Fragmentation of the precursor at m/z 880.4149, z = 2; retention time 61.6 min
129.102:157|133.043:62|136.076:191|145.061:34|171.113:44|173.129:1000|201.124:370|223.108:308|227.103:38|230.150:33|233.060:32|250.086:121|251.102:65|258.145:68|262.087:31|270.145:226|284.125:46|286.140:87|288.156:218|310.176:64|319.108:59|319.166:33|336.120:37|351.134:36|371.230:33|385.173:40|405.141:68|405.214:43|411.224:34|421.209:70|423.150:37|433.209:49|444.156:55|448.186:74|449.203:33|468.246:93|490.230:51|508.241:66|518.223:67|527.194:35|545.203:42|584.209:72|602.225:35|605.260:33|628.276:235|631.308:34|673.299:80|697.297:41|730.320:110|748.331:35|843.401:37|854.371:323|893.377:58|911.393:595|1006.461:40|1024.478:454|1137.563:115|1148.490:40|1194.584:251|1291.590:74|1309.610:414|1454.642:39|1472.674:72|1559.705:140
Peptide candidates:
1. TVSYN(deam)GILGPEC(cam)GTKY, probability 99%
Mods: deamidation on N5 and carbamidomethylation on C12 | Molecular formula: C77H118N18O27S | Mass error: +1.0 ppm | Intensity explained: 80% | Bonds covered: 12 of 15 | Protein's organism: Homo sapiens | Order taken from the database: T1-V2, P10-E11, K15-Y16
Fragment assignments: a(2) 173.13, y(8) 911.39, y(9) 1024.48, y(12) 1309.61, b(2) 201.12, y(7) 854.37, internal-SY-CO 223.11, y(11) 1194.58, y(5) 628.28, b(3)-H2O 270.15, b(3) 288.16, imm Y 136.08, y(14) 1559.71, y(10) 1137.56, y(4) 468.25, internal-N(deam)GI 286.14, internal-PEC(cam)GTK 673.30, y(12)-H2O 1291.59, y(13) 1472.67, internal-SY 251.10, y(2) 310.18, imm C(cam) 133.04, internal-C(cam)GT 319.11, y(8)-H2O 893.38, internal-GPEC(cam) 444.16, b(4)-H2O 433.21, internal-GPE 284.13, internal-GI 171.11, internal-PEC(cam)GT 545.20, y(9)-H2O 1006.46, internal-PE 227.10, internal-SYN(deam)G 423.15, internal-YN(deam)G 336.12, y(3) 411.22, internal-YN(deam)GI 449.20, b(6)-H2O 605.26, internal-TK 230.15

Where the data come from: Origin (species): Homo sapiens. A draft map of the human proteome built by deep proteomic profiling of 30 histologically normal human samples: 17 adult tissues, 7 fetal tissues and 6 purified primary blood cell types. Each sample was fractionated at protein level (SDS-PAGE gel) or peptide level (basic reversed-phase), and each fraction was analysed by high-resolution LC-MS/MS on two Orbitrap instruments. Sample conditions: clinical group: histologically normal; time: adult; material: gallbladder; extract: basic reversed-phase peptide fractionation; method: basic reversed-phase fractionation, LTQ Orbitrap Elite; fraction: 05. Fragmentation: HCD.